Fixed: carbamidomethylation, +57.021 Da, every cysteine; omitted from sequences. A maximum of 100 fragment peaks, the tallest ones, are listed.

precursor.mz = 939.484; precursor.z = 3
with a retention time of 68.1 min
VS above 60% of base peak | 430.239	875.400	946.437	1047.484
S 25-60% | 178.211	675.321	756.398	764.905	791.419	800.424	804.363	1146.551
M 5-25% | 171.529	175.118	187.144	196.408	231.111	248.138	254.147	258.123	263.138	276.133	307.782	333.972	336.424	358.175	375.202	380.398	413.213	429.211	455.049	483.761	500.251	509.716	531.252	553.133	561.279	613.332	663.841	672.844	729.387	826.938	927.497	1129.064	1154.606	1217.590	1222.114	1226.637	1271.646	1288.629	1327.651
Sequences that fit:
#1 QFVAAINDRLTDLAAAVTAAENMPSAR 0.99
Modified residues: none
Elemental formula: C120H198N36O40S
Share of listed intensity explained: 79%
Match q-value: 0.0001
Taxon: Mycolicibacterium smegmatis
Measured neutral mass: 2815.430 Da
Peak assignments: y(1) 175.118 | y(4) 430.239 | y(5) 561.279 | y(6) 675.321 | y(7) 804.363 | y(8) 875.400 | y(9) 946.437 | y(10) 1047.484 | y(11) 1146.551 | y(12) 1217.590 | y(13) 1288.629 | b(2) 276.133 | b(3) 375.202 | b(12)^2 672.844 | b(13)^2 729.387 | b(14)^2 764.905 | b(15)^2 800.424 | y(4)-17 413.213 | b(2)-18 258.123 | b(3)-17 358.175 | b(4)-17 429.211 | b(5)-17 500.251 | b(6)-17 613.332 | b(12)-17 1327.651 | b(12)-18^2 663.841 | b(14)-17^2 756.398 | b(15)-18^2 791.419 | b(16)-18^2 826.938 | a(2) 248.138

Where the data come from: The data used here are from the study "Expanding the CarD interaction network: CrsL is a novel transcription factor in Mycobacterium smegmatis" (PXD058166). Origin (species): Mycolicibacterium smegmatis. Sample conditions: material: cells; genotype: ApeB-FLAG; treatment: anhydrotetracycline induction; dose: 10 ng/mL anhydrotetracycline; time: stationary phase (24 h); medium: Middlebrook 7H9 with 0.2% glycerol and 0.05% Tween 80; extract: anti-FLAG immunoprecipitation eluate. The protein sample was treated with trypsin for digestion. The mass spectrometer used was Orbitrap Fusion Lumos, with HCD as the fragmentation method.